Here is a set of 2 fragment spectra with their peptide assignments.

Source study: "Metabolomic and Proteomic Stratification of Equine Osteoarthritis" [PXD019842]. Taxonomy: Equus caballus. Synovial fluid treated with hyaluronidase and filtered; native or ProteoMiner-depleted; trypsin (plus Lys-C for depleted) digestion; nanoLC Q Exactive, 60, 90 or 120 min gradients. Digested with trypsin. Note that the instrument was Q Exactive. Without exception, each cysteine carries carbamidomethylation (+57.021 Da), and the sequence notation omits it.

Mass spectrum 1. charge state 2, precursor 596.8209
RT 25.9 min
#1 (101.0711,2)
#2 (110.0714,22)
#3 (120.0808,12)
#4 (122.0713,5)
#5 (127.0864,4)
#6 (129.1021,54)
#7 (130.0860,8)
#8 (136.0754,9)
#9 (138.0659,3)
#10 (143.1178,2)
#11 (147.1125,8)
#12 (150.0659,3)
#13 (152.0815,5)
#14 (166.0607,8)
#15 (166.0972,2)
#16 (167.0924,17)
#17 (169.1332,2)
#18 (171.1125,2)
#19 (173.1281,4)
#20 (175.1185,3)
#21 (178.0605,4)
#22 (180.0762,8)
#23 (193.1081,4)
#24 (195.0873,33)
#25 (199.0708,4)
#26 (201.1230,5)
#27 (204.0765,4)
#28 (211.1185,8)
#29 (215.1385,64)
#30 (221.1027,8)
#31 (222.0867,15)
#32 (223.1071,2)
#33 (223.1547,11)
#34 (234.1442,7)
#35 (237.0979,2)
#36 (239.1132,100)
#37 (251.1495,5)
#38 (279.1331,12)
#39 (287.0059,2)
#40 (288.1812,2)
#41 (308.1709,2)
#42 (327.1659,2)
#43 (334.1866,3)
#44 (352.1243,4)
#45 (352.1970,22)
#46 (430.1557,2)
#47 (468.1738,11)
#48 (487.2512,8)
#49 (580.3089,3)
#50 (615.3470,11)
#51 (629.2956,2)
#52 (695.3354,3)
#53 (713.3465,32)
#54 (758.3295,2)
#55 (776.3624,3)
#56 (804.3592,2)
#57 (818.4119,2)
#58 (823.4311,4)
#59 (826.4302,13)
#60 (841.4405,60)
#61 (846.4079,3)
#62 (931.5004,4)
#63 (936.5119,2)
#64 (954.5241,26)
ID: THIPEVFLSK with a sodium ion in place of a proton (+21.982 Da) (unlocalised)
Reliability: strong
From protein: Vitamin D-binding protein (GC, F6T0P6)
Species: Equus caballus
Annotation:
#1 (101.0711,2) [?]
#2 (110.0714,22) [immonium H]
#3 (120.0808,12) [immonium F]
#4 (122.0713,5) [?]
#5 (127.0864,4) [?]
#6 (129.1021,54) [y1-18]
#7 (130.0860,8) [y1-17]
#8 (136.0754,9) [?]
#9 (138.0659,3) [?]
#10 (143.1178,2) [?]
#11 (147.1125,8) [y1]
#12 (150.0659,3) [?]
#13 (152.0815,5) [?]
#14 (166.0607,8) [?]
#15 (166.0972,2) [?]
#16 (167.0924,17) [?]
#17 (169.1332,2) [?]
#18 (171.1125,2) [?]
#19 (173.1281,4) [internal LS-28]
#20 (175.1185,3) [?]
#21 (178.0605,4) [?]
#22 (180.0762,8) [?]
#23 (193.1081,4) [?]
#24 (195.0873,33) [?]
#25 (199.0708,4) [?]
#26 (201.1230,5) [internal LS]
#27 (204.0765,4) [?]
#28 (211.1185,8) [a2]
#29 (215.1385,64) [?]
#30 (221.1027,8) [b2-18]
#31 (222.0867,15) [?]
#32 (223.1071,2) [?]
#33 (223.1547,11) [internal HI-28]
#34 (234.1442,7) [y2]
#35 (237.0979,2) [?]
#36 (239.1132,100) [b2]
#37 (251.1495,5) [internal HI]
#38 (279.1331,12) [?]
#39 (287.0059,2) [?]
#40 (288.1812,2) [y5-18(2+)]
#41 (308.1709,2) [?]
#42 (327.1659,2) [?]
#43 (334.1866,3) [b3-18]
#44 (352.1243,4) [?]
#45 (352.1970,22) [b3]
#46 (430.1557,2) [?]
#47 (468.1738,11) [?]
#48 (487.2512,8) [?]
#49 (580.3089,3) [?]
#50 (615.3470,11) [?]
#51 (629.2956,2) [?]
#52 (695.3354,3) [internal PE(na)VFLS]
#53 (713.3465,32) [?]
#54 (758.3295,2) [?]
#55 (776.3624,3) [?]
#56 (804.3592,2) [?]
#57 (818.4119,2) [a7]
#58 (823.4311,4) [y7-18]
#59 (826.4302,13) [?]
#60 (841.4405,60) [y7]
#61 (846.4079,3) [b7]
#62 (931.5004,4) [?]
#63 (936.5119,2) [y8-18]
#64 (954.5241,26) [y8]

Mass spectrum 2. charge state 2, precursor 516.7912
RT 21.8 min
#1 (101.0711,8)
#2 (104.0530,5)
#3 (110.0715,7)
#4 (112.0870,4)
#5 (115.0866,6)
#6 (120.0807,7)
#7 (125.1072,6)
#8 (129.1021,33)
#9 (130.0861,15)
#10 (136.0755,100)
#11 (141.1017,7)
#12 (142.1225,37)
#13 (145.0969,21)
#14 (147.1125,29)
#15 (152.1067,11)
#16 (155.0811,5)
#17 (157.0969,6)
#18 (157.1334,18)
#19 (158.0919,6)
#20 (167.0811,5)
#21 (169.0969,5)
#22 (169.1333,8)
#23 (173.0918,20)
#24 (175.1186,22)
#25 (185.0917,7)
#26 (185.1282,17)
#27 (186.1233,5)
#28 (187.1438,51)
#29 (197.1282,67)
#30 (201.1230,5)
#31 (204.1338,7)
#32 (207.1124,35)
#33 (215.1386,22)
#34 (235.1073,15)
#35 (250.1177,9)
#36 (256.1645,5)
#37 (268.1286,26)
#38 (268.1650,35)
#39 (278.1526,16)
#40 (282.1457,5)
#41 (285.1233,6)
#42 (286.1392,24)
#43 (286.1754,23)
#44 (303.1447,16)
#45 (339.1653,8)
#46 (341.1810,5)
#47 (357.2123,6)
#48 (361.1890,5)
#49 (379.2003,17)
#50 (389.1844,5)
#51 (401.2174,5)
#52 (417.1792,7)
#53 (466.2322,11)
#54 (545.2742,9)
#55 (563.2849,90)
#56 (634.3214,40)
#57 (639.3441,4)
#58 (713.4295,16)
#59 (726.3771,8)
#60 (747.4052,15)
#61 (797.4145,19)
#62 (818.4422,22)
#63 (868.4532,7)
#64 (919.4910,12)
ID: ITALAPSTMK
Reliability: very strong
Mass error: -0.6 ppm
Intensity explained: 65%
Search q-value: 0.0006
Specificity: one end was not made by the enzyme
Annotation:
#1 (101.0711,8) [?]
#2 (104.0530,5) [immonium M]
#3 (110.0715,7) [?]
#4 (112.0870,4) [?]
#5 (115.0866,6) [?]
#6 (120.0807,7) [?]
#7 (125.1072,6) [?]
#8 (129.1021,33) [y1-18]
#9 (130.0861,15) [y1-17]
#10 (136.0755,100) [?]
#11 (141.1017,7) [internal AP-28]
#12 (142.1225,37) [?]
#13 (145.0969,21) [internal TA-28]
#14 (147.1125,29) [y1]
#15 (152.1067,11) [?]
#16 (155.0811,5) [internal TA-18]
#17 (157.0969,6) [internal PS-28]
#18 (157.1334,18) [internal AL-28]
#19 (158.0919,6) [?]
#20 (167.0811,5) [internal PS-18]
#21 (169.0969,5) [internal AP]
#22 (169.1333,8) [?]
#23 (173.0918,20) [internal TA]
#24 (175.1186,22) [?]
#25 (185.0917,7) [internal PS]
#26 (185.1282,17) [internal AL]
#27 (186.1233,5) [?]
#28 (187.1438,51) [a2]
#29 (197.1282,67) [b2-18]
#30 (201.1230,5) [?]
#31 (204.1338,7) [?]
#32 (207.1124,35) [?]
#33 (215.1386,22) [b2]
#34 (235.1073,15) [?]
#35 (250.1177,9) [?]
#36 (256.1645,5) [internal ALA]
#37 (268.1286,26) [internal PST-18]
#38 (268.1650,35) [b3-18]
#39 (278.1526,16) [y2]
#40 (282.1457,5) [y5(2+)]
#41 (285.1233,6) [?]
#42 (286.1392,24) [internal PST]
#43 (286.1754,23) [b3]
#44 (303.1447,16) [?]
#45 (339.1653,8) [?]
#46 (341.1810,5) [?]
#47 (357.2123,6) [internal TALA]
#48 (361.1890,5) [y3-18]
#49 (379.2003,17) [y3]
#50 (389.1844,5) [?]
#51 (401.2174,5) [?]
#52 (417.1792,7) [internal PSTM]
#53 (466.2322,11) [y4]
#54 (545.2742,9) [y5-18]
#55 (563.2849,90) [y5]
#56 (634.3214,40) [y6]
#57 (639.3441,4) [?]
#58 (713.4295,16) [?]
#59 (726.3771,8) [?]
#60 (747.4052,15) [y7]
#61 (797.4145,19) [?]
#62 (818.4422,22) [y8]
#63 (868.4532,7) [b9-18]
#64 (919.4910,12) [y9]